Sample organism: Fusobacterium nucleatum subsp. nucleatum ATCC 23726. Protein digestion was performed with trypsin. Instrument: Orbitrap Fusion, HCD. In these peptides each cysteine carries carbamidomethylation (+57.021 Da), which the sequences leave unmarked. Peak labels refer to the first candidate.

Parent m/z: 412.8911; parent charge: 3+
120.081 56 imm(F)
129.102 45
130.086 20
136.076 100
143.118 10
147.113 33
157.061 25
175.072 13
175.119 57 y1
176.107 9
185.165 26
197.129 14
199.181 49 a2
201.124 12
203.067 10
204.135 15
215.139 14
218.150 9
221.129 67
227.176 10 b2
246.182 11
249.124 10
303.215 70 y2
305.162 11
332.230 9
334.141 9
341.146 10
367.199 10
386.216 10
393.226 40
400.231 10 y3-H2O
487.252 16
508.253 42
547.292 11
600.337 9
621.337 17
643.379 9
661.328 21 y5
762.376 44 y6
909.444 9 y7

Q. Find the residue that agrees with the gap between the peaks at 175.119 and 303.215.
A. The gap comes to 128.096. The residue that fits is lysine (K), residue mass 128.095.

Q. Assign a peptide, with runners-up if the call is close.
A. {"ILTFTNEDKR": 0.99}

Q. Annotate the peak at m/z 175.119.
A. m/z 175.119: y1, the last residue (R), charge 1+.

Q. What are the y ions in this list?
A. y1, y2, y5, y6 and y7.

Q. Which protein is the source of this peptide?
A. RNA helicase (HMPREF0397_1226, D5RDE1), residues 174 to 183.

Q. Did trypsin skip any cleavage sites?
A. missed=1; after K9.